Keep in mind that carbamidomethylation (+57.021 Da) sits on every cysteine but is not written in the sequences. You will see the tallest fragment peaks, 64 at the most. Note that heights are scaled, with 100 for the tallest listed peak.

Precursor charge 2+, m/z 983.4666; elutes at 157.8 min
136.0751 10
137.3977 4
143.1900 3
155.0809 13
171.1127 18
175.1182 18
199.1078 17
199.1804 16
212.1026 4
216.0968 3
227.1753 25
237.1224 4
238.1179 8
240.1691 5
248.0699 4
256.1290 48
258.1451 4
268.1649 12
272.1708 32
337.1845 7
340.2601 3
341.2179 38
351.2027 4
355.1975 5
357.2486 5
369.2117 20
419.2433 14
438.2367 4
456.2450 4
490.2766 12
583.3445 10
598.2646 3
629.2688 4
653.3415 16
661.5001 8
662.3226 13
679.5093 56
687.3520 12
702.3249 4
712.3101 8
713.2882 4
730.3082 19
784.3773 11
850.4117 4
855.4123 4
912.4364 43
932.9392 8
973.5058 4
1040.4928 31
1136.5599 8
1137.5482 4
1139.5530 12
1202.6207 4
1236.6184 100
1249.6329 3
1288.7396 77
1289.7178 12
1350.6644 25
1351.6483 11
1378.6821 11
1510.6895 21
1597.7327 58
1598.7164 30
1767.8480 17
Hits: {"TPGISCNPVQGAMYAFPR": "very strong, 99%"}
Mods: only the fixed ones
Molecular formula: C86H132N24O25S2
Theoretical neutral mass: 1964.9237 Da
Precursor mass error: -2.6 ppm
Explained intensity: 66%
Order not fixed by the main ion series: none
Fragment matches: 136.0751 is imm. Y | 155.0809 is int(PG) | 171.1127 is a2 | 175.1182 is y1 | 199.1078 is b2 | 212.1026 is int(NP) | 238.1179 is b3-H2O | 248.0699 is int(SC) | 256.1290 is b3 | 258.1451 is int(GIS) | 268.1649 is int(PGI) | 272.1708 is y2 | 341.2179 is a4 | 351.2027 is b4-H2O | 355.1975 is int(PGIS) | 369.2117 is b4 | 419.2433 is y3 | 438.2367 is b5-H2O | 456.2450 is b5 | 490.2766 is y4 | 598.2646 is b6-H2O | 629.2688 is int(PGISCN) | 653.3415 is y5 | 702.3249 is a7 | 712.3101 is b7-H2O | 713.2882 is b7-NH3 | 730.3082 is b7 | 784.3773 is y6 | 855.4123 is y7 | 912.4364 is y8 | 932.9392 is y17²⁺ | 1040.4928 is y9 | 1139.5530 is y10 | 1236.6184 is y11 | 1350.6644 is y12 | 1510.6895 is y13 | 1597.7327 is y14 | 1767.8480 is y16

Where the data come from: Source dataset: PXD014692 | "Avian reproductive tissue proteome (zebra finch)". The sample derives from Taeniopygia guttata. The sample: run type: fraction series; extract: RIPA buffer protein extract, SDS-PAGE in-gel tryptic digest. Proteolysis: trypsin. Spectra were acquired by HCD fragmentation; the instrument was Q Exactive.